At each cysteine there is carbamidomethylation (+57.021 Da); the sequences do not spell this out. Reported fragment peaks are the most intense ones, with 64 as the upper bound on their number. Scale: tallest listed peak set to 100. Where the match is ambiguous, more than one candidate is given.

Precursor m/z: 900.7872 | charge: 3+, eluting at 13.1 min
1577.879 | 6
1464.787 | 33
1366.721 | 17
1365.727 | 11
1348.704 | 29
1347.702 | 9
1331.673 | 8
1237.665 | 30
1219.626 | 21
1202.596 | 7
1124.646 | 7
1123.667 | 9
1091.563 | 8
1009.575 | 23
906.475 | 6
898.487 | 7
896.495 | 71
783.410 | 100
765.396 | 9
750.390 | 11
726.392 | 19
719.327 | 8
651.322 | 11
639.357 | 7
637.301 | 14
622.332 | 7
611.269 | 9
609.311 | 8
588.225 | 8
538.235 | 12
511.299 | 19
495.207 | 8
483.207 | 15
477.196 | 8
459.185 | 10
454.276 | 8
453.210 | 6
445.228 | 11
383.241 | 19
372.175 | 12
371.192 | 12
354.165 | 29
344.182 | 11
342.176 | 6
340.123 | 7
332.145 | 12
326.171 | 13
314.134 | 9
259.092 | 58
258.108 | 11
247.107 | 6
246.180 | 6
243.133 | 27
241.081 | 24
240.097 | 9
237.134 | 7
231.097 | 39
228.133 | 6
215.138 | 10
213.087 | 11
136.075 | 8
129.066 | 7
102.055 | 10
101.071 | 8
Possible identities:
1) EELEQYTTEIVQNNLLGSQGAHVK (99%)
Formula: C116H186N32O42
Theoretical neutral mass: 2699.3402 Da
Share of listed intensity explained: 80%
Labelled peaks: 246.180 y2, 383.241 y3, 454.276 y4, 511.299 y5, 639.357 y6, 726.392 y7, 783.410 y8, 896.495 y9, 1009.575 y10, 1237.665 y12, 1365.727 y13, 1464.787 y14, 1577.879 y15, 259.092 b2, 372.175 b3, 622.332 y6-17, 765.396 y8-18, 1347.702 y13-18, 1348.704 y13-17, 1091.563 y20-18^2, 241.081 b2-18, 354.165 b3-18, 483.207 b4-18, 611.269 b5-18, 102.055 a1, 231.097 a2, 344.182 a3, 129.066 internal-GA, 215.138 internal-EL-28, 228.133 internal-VQ, 237.134 internal-HV, 240.097 internal-EQ-18, 243.133 internal-EL, 258.108 internal-EQ, 314.134 internal-TTE-18, 332.145 internal-TTE, 342.176 internal-VQN, 371.192 internal-LEQ, 445.228 internal-TTEI, 495.207 internal-YTTE, 101.071 Imm-Q, 136.075 Imm-Y, 1366.721 y13+i

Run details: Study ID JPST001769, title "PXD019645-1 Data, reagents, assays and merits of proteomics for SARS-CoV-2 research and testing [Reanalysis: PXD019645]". Cell line proteomes, likely fractionated for deep coverage and in part stable isotope labelled; LC-MS/MS on Orbitrap Fusion Lumos; reprocessed with MaxQuant. Digestion enzyme: trypsin. Spectra from Orbitrap Fusion Lumos.